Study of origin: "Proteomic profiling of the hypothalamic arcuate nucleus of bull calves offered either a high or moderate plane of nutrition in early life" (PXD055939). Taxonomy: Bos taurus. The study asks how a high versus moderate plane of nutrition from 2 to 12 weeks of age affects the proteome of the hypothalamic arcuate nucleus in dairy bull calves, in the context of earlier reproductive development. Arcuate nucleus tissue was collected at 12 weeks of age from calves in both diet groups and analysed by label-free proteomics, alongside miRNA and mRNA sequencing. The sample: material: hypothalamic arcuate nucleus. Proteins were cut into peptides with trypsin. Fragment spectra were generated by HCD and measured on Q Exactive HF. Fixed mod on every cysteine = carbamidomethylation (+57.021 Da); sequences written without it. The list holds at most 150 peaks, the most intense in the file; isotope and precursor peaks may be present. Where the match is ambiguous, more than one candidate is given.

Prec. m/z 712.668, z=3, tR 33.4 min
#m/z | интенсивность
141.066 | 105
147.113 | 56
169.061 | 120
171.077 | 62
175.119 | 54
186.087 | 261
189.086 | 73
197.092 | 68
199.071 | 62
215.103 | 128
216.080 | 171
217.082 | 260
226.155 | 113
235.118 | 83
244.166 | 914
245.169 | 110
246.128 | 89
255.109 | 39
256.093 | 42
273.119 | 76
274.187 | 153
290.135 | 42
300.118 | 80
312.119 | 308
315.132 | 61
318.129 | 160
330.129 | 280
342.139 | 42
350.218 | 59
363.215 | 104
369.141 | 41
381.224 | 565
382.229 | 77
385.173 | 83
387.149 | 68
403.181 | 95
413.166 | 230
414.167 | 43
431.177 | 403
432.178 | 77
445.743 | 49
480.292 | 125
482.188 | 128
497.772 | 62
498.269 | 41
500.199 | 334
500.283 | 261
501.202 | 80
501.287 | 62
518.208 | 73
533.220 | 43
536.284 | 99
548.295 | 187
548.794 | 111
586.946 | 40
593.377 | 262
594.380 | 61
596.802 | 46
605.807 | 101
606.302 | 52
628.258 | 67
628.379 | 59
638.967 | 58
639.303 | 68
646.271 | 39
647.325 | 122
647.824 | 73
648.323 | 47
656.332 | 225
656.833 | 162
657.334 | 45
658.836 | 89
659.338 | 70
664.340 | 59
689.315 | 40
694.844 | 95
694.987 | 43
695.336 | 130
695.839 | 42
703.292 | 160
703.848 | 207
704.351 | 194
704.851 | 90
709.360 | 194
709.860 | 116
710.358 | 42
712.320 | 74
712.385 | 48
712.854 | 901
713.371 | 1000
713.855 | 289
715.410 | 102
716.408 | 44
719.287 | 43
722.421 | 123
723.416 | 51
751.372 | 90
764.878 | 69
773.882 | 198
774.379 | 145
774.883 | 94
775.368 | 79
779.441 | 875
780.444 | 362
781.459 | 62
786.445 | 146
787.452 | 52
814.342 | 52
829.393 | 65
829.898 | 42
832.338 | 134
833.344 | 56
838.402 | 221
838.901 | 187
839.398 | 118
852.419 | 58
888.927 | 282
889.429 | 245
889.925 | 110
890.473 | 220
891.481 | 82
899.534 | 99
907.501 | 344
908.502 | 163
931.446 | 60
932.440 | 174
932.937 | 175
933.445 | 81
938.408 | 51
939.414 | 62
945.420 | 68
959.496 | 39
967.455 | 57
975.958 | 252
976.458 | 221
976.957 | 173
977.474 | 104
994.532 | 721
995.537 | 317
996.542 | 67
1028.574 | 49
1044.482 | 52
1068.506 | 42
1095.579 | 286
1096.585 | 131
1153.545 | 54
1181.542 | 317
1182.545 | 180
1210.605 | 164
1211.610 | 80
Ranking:
1. ANSSTEETCQELASKPEVR	99%
Modifications: only the fixed ones | Chemical formula: C85H142N26O36S | Matched intensity: 24% | Cleavages seen: 15 of 18 | Species: Bos taurus | Neutral mass: 2134.982 Da
Fragment ions:
175.119 y1
274.187 y2
500.283 y4
628.379 y5
715.410 y6
786.445 y7
899.534 y8
1028.574 y9
658.836 y11²⁺
709.360 y12²⁺
773.882 y13²⁺
838.402 y14²⁺
888.927 y15²⁺
932.440 y16²⁺
975.958 y17²⁺
186.087 b2
273.119 b3
719.287 b7
764.878 y13-H2O²⁺
829.393 y14-H2O²⁺
169.061 b2-NH3
255.109 b3-H2O
256.093 b3-NH3
342.139 b4-H2O
300.118 STE-H2O internal
318.129 STE internal
501.287 y4+i
659.338 y11²⁺+i
709.860 y12²⁺+i
710.358 y12²⁺+2i
716.408 y6+i
774.379 y13²⁺+i
774.883 y13²⁺+2i
787.452 y7+i
829.898 y14-H2O²⁺+i
838.901 y14²⁺+i
839.398 y14²⁺+2i
889.429 y15²⁺+i
889.925 y15²⁺+2i
932.937 y16²⁺+i
933.445 y16²⁺+2i
976.458 y17²⁺+i
976.957 y17²⁺+2i